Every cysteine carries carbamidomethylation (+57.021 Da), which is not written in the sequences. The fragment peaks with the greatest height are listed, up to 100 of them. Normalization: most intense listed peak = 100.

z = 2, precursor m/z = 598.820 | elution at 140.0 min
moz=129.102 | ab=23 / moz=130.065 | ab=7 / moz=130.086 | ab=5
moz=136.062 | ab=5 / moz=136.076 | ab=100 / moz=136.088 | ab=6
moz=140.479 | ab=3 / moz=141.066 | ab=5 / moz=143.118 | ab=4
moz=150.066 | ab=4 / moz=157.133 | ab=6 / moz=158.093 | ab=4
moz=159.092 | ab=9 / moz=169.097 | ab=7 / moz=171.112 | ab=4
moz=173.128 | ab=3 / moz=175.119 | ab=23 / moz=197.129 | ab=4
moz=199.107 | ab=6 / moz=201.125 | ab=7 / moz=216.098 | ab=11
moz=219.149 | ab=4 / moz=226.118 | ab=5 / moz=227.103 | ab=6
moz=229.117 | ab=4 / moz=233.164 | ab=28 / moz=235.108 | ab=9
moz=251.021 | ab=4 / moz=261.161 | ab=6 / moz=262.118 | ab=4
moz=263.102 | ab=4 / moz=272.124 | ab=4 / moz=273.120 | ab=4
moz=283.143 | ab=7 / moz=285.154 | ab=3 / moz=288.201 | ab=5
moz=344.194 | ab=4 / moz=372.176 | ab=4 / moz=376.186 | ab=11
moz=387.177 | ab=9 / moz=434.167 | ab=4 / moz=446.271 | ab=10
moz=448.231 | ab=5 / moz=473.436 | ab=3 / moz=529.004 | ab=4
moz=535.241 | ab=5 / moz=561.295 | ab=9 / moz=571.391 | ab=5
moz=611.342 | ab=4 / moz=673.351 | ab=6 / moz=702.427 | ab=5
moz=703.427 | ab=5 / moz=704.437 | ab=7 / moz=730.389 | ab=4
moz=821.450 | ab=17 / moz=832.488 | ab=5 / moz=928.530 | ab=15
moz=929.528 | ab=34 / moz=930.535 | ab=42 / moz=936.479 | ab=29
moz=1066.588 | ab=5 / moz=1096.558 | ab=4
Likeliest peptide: FLDFLDAISR [99%]
Theoretical neutral mass: 1195.6237 Da
Intensity explained: 23%
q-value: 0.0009
From protein: Bifunctional glutamine synthetase adenylyltransferase/adenylyl-removing enzyme (glnE, Q1LPP6)
Residues: 608-617
Taxon: Cupriavidus metallidurans
Precursor neutral mass: 1195.625 Da
Annotated peaks: 936.479 [y8], 233.164 [a2], 175.119 [y1], 821.450 [y7], 376.186 [b3], 446.271 [y4], 561.295 [y5], 261.161 [b2], 158.093 [y1-NH3]

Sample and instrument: The material is from Cupriavidus metallidurans CH34. Sample conditions: medium: Tris-buffered mineral salt medium with sodium gluconate. Enzymatic digestion was performed using trypsin. Acquisition: HCD on Orbitrap Exploris 480.